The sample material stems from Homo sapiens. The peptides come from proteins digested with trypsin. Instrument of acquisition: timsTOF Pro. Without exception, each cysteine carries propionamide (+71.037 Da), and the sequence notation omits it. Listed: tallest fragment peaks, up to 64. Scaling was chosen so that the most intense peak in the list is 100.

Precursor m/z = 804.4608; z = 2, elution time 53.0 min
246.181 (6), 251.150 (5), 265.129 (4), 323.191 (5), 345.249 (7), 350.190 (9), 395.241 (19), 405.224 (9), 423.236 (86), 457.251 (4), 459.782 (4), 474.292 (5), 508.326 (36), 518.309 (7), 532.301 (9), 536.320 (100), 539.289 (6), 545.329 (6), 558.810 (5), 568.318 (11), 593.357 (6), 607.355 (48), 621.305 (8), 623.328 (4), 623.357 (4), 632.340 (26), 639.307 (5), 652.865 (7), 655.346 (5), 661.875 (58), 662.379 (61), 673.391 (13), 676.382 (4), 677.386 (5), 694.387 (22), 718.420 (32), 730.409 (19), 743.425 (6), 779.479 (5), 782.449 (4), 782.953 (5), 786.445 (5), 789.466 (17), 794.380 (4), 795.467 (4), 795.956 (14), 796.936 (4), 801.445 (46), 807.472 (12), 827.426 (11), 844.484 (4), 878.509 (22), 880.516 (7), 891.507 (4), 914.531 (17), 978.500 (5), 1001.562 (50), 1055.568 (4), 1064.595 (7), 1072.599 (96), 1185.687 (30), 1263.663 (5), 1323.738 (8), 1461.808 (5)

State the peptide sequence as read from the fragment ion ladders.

The neutral mass calculated from the precursor m/z 804.4608 and charge 2+ is 1606.907 Da.

y ions: C-terminus first, starting mass water plus a proton (19.018):
y2 246.181: +227.163 = possibly K + V
y3 345.249: +99.068 = V
y4 474.292: +129.043 = E
y5 545.329: +71.037 = A
y6 673.391: +128.062 = Q
y7 730.409: +57.018 = G
y8 801.445: +71.036 = A
y9 914.531: +113.086 = L/I
y10 1001.562: +87.031 = S
y11 1072.599: +71.037 = A
y12 1185.687: +113.088 = L/I
Difference between MH+ and the last y ion: 422.23 = residues not identified by this step

b ions: N-terminus first, starting mass one proton (1.007):
b? 423.236: +422.229 = residues not identified by this step
b? 536.320: +113.084 = L/I
b? 607.355: +71.035 = A
b? 694.387: +87.032 = S
b? 807.472: +113.085 = L/I
b? 878.509: +71.037 = A
b? 1263.663: +385.154 = residues not identified by this step
b? 1461.808: +198.145 = tentatively V + V
How far from the last b ion to MH+ minus water? 128.10 = K

The complement of y 246.181 lies 99.07 from b 1461.808: V

These steps get as far as [422.229 Da]LASLAGQAEVVK, leaving the gaps open. Any L could be I.

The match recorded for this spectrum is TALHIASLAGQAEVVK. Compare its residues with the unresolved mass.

- TALH: calculated 422.228, observed 422.229
The whole peptide comes to 1606.904 Da, against 1606.907 measured.

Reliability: almost certain, 99%
Peak labels: 246.181 y2 +VK | 345.249 y3 +V | 474.292 y4 +E | 545.329 y5 +A | 673.391 y6 +Q | 730.409 y7 +G | 801.445 y8 +A | 914.531 y9 +L | 1001.562 y10 +S | 1072.599 y11 +A | 1185.687 y12 +I | 661.875 y13++ +H | 718.420 y14++ +L | 423.236 b4 | 536.320 b5 +I | 607.355 b6 +A | 694.387 b7 +S | 807.472 b8 +L | 878.509 b9 +A | 532.301 b11++ +GQ | 1263.663 b13 +AE | 632.340 b13++ | 1461.808 b15 +VV | 1055.568 y11-NH3 | 652.865 y13-H2O++ | 405.224 b4-H2O | 518.309 b5-H2O | 676.382 b7-H2O | 789.466 b8-H2O | 558.810 b12-H2O++ | 623.328 b13-H2O++ | 395.241 a4 | 508.326 a5 | 779.479 a8 | 251.150 internal LH | 662.379 y13++ 13C